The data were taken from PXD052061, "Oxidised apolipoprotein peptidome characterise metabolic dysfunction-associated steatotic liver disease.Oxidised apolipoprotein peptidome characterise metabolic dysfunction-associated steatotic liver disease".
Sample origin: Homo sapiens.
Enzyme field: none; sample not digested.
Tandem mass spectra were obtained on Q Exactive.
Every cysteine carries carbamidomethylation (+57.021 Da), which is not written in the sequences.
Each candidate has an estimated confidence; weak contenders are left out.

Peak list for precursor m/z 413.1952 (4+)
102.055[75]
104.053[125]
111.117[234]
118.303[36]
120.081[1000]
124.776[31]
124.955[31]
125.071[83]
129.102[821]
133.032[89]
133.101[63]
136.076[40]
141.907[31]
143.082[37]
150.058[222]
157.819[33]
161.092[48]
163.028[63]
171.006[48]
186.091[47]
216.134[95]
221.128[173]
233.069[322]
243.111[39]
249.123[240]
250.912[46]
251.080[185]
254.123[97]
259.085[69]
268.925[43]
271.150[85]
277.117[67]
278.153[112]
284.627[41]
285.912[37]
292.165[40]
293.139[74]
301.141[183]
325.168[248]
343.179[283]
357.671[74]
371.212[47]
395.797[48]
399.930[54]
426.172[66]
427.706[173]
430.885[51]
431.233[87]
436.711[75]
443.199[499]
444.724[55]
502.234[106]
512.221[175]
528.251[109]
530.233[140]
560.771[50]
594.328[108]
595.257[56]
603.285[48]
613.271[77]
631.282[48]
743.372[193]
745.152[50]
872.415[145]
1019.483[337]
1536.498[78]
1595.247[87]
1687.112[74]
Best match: NRGDSTFESKSYKM (prob. 99%)
Modifications: none
Chemical formula: C69H108N20O25S
Precursor error: +0.1 ppm
Intensity explained: 53%
From protein: Fibrinogen alpha chain (FGA, P02671)
Protein's organism: Homo sapiens
Measured neutral mass: 1648.752 Da
Order not fixed by the main ion series: N1-R2, G3-D4, S9-K10, S11-Y12
Interpreted peaks: imm F 120.081; b4 443.199; y8 1019.483; int(TF) 249.123; y1 150.058; y6 743.372; b5-H2O 512.221; y7-H2O(2+) 427.706; int(TF-CO) 221.128; y7 872.415; b5 530.233; imm M 104.053; y2 278.153; y4 528.251; a5 502.234; b2-NH3 254.123; int(SK) 216.134; b2 271.150; b6-H2O 613.271; imm E 102.055; y7(2+) 436.711; int(FE) 277.117; b4-NH3 426.172; y9(2+) 560.771; a6 603.285; b6 631.282; imm Y 136.076; int(YK) 292.165